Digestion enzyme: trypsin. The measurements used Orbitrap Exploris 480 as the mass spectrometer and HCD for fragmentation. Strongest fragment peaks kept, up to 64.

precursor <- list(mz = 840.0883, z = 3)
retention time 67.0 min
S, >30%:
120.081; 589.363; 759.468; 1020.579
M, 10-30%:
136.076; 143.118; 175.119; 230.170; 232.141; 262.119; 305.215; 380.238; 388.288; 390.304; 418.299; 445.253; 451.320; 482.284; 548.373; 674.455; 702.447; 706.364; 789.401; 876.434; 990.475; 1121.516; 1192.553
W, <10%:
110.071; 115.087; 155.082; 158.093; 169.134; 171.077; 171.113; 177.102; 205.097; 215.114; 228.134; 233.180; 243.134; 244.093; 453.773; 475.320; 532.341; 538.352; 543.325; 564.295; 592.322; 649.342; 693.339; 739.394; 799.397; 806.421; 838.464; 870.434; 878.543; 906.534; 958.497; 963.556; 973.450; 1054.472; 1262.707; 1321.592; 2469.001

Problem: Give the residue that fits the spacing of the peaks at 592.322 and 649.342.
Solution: The residue mass of glycine (G) is 57.021, which matches the gap of 57.020.

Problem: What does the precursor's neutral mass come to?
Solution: Evaluating 3 × (m/z − 1.00728) gives 2517.243 Da.

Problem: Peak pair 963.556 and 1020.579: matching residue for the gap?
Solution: The spacing comes out at 57.023. That corresponds to glycine (G), residue mass 57.021.

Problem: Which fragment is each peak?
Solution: 175.119 (y1) | 232.141 (y2) | 445.253 (y5) | 592.322 (y6) | 649.342 (y7) | 706.364 (y8) | 1054.472 (y11) | 418.299 (b1) | 475.320 (b2) | 532.341 (b3) | 589.363 (b4) | 702.447 (b5) | 759.468 (b6) | 906.534 (b7) | 963.556 (b8) | 1020.579 (b9) | 1262.707 (b11) | 158.093 (y1-NH3) | 215.114 (y2-NH3) | 789.401 (y9-CH4SO) | 876.434 (y10-CH4SO) | 990.475 (y11-CH4SO) | 1121.516 (y12-CH4SO) | 1192.553 (y13-CH4SO) | 1321.592 (y14-CH4SO) | 390.304 (a1) | 674.455 (a5) | 878.543 (a7) | 143.118 (int GI-CO) | 171.113 (int GI) | 177.102 (int GF-CO) | 205.097 (int GF) | 228.134 (int GGI) | 243.134 (int LE) | 262.119 (int GFG) | 120.081 (imm. F) | 305.215 (intact tag)

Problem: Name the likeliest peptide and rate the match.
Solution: [TMTpro]-IGGGIGFGGLEAMNSM[Oxidation]GGFGGVGR - 0.90 or [TMTpro]-IGGGIGFGGLEAM[Oxidation]NSMGGFGGVGR - 0.05